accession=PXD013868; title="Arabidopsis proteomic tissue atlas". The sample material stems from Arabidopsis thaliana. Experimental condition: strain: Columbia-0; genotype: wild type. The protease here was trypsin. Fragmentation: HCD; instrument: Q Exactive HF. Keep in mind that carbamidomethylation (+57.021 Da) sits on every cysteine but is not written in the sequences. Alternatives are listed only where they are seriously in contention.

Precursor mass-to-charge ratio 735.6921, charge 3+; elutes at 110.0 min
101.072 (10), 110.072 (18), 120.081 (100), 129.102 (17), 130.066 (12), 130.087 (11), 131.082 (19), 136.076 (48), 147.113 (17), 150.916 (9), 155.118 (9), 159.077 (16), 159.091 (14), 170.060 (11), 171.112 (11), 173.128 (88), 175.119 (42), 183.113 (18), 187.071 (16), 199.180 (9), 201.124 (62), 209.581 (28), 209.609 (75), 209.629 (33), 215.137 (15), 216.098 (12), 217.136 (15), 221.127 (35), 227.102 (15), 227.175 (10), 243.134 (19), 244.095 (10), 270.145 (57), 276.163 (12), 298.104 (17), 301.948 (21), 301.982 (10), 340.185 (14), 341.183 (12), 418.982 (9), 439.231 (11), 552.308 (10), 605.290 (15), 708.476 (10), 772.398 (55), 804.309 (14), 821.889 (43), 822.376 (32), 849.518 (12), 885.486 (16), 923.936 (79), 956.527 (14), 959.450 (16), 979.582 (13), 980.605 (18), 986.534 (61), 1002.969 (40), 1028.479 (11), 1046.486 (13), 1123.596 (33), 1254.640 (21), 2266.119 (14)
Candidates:
  LSSAGFGEAMMHTIGYIYTR (probable)
Modified residues: none; Theoretical neutral mass: 2204.0394 Da; Explained intensity: 62%; Backbone bonds with an ion: 14 of 19; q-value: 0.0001; Measured neutral mass: 2204.054 Da; Order not shown by the fragments: G5-F6, G7-M10, G15-Y16
Labelled peaks: immonium F 120.081, a2 173.128, y16^2 923.936, b2 201.124, y8 986.534, b3-H2O 270.145, y6 772.398, immonium Y 136.076, y14^2 821.889, y1 175.119, y18^2 1002.969, y9 1123.596, y10 1254.640, int. SA-CO 131.082, immonium H 110.072, b2-H2O 183.113, y17^2 959.450, int. SA 159.077, y7 885.486, int. GE 187.071, int. TI 215.137, y19^2 1046.486, int. SAG 216.098, b4-H2O 341.183, y2 276.163, y3 439.231, int. IG 171.112, y4 552.308